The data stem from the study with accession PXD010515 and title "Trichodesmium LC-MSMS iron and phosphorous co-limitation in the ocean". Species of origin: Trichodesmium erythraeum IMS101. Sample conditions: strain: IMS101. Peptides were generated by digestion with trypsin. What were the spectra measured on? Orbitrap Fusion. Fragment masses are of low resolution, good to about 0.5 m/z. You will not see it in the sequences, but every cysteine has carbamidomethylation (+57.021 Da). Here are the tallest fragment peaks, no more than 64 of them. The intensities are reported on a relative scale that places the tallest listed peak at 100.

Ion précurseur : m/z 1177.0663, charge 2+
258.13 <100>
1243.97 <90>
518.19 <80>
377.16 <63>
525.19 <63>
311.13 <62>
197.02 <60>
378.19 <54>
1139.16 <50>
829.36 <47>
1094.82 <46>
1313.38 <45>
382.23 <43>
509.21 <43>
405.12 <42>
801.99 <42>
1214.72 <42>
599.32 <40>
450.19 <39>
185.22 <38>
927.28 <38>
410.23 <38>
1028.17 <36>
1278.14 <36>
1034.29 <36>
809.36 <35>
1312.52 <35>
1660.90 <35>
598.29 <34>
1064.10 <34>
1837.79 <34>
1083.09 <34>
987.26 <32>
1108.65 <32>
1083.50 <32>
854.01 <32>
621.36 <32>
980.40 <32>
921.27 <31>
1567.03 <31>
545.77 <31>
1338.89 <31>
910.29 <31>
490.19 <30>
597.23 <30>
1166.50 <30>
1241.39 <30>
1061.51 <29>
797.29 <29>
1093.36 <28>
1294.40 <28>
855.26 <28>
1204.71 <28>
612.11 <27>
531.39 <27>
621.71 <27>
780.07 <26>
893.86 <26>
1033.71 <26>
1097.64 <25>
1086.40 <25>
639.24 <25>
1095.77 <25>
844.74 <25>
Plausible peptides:
1. AADFIPVNVDAM[Oxidation]INTVTDDSTK: 0.90
Formula: C100H161N25O38S
Theoretical neutral mass: 2352.1155 Da
Precursor error: +1.1 ppm
Cleavages seen: 6 of 21
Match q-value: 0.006
Source protein: Thioredoxin-like fold domain-containing protein (Tery_3215, Q10ZJ0)
Residues: 104-125
Measured neutral mass: 2352.118 Da
Order not fixed by the main ion series: A1-D3, P6-M12, N14-D18, D19-K22
Marked peaks:
- y4, 450.19
- y9, 980.40
- y10, 1093.36
- b3, 258.13
- b4, 405.12
- b5, 518.19
- b6-H2O, 597.23
- a4, 377.16
- a5, 490.19